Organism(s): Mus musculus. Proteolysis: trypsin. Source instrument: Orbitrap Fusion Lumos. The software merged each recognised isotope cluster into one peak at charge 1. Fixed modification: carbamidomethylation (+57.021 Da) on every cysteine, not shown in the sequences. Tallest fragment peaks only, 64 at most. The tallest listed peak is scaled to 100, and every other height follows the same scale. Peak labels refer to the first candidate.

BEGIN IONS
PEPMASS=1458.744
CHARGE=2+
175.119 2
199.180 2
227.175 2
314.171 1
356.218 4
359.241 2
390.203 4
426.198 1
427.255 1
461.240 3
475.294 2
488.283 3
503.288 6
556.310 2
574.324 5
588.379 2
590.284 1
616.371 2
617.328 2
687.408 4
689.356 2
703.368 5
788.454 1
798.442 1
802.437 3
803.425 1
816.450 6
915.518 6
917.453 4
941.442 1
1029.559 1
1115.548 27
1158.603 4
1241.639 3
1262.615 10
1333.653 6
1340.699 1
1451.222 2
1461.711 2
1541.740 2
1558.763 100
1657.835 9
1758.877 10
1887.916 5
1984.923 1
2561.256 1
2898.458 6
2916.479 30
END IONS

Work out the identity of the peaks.
175.119 (y_1), 359.241 (y_3), 488.283 (y_4), 617.328 (y_5), 917.453 (y_7), 1115.548 (y_9), 1262.615 (y_10), 1333.653 (y_11), 1461.711 (y_12), 1558.763 (y_13), 1657.835 (y_14), 1758.877 (y_15), 1887.916 (y_16), 2561.256 (y_22), 227.175 (b_2), 356.218 (b_3), 503.288 (b_4), 616.371 (b_5), 687.408 (b_6), 816.450 (b_7), 915.518 (b_8), 1029.559 (b_9), 1158.603 (b_10), 1541.740 (y_13-17), 1984.923 (y_17-17), 798.442 (b_7-18), 1241.639 (b_11-18), 1340.699 (b_12-18), 199.180 (a_2), 475.294 (a_4), 588.379 (a_5), 788.454 (a_7), 2916.479 (parent), 314.171 (LAE internal), 390.203 (LEF internal), 461.240 (EFLA internal)

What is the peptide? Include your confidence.
ILEFLAEVNETVPQAFPTHYEEALR
Posterior probability: 99%
Next best: none